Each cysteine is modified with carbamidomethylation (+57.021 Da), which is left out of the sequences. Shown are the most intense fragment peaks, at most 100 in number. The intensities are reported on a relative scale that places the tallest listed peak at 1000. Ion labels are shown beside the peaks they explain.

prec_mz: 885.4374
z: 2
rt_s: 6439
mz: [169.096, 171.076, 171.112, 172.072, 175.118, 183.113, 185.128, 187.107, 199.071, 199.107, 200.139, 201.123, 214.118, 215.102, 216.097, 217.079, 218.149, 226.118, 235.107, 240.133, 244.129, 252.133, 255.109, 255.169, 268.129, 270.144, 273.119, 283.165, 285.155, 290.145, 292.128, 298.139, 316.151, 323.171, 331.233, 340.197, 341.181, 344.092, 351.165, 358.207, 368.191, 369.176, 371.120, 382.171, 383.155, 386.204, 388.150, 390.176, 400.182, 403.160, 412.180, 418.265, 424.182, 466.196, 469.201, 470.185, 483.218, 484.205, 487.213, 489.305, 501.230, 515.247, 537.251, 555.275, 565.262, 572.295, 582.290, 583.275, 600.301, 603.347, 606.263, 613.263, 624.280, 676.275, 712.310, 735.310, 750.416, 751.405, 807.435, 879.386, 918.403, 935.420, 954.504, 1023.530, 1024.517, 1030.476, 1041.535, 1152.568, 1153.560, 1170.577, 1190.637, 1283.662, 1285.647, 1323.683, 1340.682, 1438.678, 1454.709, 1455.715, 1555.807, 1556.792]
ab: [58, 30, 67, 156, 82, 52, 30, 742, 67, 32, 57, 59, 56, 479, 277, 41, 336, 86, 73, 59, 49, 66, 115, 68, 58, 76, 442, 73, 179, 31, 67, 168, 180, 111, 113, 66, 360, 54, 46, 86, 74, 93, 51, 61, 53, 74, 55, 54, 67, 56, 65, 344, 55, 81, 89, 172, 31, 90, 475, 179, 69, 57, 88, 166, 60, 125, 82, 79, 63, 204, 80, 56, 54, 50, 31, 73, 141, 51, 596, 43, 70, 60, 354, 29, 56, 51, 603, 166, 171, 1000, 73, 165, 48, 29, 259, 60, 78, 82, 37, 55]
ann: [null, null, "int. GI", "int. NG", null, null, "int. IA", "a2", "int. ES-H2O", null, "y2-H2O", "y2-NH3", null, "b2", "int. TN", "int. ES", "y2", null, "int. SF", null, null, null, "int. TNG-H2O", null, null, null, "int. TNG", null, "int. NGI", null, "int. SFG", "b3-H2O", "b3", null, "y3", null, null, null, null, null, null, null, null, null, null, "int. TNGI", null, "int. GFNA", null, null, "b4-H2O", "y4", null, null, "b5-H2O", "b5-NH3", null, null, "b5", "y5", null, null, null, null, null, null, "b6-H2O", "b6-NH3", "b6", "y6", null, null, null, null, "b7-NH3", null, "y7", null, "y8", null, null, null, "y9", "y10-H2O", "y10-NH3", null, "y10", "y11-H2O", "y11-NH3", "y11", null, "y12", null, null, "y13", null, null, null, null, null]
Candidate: DVTNGIESFGFNASIAK, probability 0.99
Mods: none; Theoretical neutral mass: 1768.8632 Da; Matched intensity: 70%; Bonds covered: 14 of 16; From protein: Leucine--tRNA ligase (leuS, Q5LMY0); Organism: Ruegeria pomeroyi; Precursor neutral mass: 1768.860 Da; Stretches of unproven order: D1-V2, A16-K17

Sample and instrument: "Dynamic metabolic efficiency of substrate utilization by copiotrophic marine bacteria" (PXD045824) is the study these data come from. Species listed for the study: Alteromonas macleodii and Ruegeria pomeroyi DSS-3. Peptides were produced with trypsin as the protease. Mass spectrometer: Orbitrap Fusion.